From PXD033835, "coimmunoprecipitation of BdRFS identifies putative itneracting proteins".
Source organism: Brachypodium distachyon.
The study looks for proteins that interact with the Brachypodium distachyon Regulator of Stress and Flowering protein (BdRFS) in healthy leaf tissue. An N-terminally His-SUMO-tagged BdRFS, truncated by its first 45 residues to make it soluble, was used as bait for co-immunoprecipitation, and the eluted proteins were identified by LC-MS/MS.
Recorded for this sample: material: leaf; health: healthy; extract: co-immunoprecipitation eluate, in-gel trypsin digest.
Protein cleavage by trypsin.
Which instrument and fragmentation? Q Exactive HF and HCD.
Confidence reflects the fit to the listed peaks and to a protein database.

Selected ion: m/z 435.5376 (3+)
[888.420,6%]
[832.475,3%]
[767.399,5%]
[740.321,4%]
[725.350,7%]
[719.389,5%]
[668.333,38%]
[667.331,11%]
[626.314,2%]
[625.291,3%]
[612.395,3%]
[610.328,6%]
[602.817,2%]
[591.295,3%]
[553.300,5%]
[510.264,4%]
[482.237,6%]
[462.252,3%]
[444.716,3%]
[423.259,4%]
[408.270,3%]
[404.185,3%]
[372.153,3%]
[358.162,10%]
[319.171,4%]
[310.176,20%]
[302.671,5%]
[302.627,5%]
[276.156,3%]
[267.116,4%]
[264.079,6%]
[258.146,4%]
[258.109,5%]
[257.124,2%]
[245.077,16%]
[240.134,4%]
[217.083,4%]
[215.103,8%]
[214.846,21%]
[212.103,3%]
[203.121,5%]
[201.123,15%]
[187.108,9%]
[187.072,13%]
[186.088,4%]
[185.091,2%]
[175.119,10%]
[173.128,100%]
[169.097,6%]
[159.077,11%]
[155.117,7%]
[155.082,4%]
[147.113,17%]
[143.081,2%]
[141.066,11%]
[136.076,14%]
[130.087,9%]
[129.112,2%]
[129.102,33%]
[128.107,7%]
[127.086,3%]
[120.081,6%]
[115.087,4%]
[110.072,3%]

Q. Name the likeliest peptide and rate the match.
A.
1. ADVMYDKYSGR, probability 99%

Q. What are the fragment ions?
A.
- imm. R, 129.112
- imm. Y, 136.076
- a2, 159.077
- y1, 175.119
- b2, 187.072
- a3, 258.146
- y3, 319.171
- y7^2+, 444.716
- y4, 482.237
- y5, 610.328
- y6, 725.350
- y7, 888.420

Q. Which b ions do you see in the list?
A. b2.

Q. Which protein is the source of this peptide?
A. Small ribosomal subunit protein cS22 (LOC100825966, A0A0Q3ETT0), residues 98 to 108.